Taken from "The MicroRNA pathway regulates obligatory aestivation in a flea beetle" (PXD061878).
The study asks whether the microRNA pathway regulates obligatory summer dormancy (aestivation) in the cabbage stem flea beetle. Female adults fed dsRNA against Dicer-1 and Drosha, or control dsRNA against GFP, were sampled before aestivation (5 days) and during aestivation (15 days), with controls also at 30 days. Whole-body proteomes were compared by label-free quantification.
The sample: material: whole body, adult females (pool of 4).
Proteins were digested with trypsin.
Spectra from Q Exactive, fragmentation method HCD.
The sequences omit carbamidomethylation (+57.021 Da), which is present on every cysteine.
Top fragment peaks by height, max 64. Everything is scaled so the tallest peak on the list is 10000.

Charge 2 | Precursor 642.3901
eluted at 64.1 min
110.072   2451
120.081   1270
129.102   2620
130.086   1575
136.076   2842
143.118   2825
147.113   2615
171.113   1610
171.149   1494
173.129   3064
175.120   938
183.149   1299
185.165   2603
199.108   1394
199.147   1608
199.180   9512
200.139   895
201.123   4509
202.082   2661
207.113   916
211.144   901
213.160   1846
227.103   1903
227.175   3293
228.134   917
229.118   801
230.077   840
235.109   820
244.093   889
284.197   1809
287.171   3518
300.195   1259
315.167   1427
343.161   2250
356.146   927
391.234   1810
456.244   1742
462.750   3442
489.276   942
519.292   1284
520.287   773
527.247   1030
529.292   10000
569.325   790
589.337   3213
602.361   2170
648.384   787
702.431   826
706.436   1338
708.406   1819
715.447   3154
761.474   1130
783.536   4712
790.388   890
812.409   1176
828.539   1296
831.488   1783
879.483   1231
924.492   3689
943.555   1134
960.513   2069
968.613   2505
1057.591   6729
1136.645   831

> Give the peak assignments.
175.120 (y1 +R) | 489.276 (y4 +NIS) | 602.361 (y5 +L) | 715.447 (y6 +I) | 828.539 (y7 +I) | 943.555 (y8 +D) | 1057.591 (y9 +N) | 227.175 (b2 +LI) | 456.244 (b4 +ND) | 569.325 (b5 +I) | 199.180 (a2) | 315.167 (internal NIS) | 343.161 (internal IND)

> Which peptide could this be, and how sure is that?
LINDIILNISR
Confidence in the match: 99%

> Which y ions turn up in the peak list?
y1, y4, y5, y6, y7, y8 and y9.

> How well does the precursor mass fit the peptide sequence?
Calc. m/z 642.3877, error +3.7 ppm.

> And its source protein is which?
Protein transport protein Sec24C (PSYICH_LOCUS13853, A0A9P0GGX3), residues 998 to 1008.

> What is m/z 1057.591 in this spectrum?
You are looking at y9 at m/z 1057.591, which corresponds to the last 9 residues (NDIILNISR), charge 1+.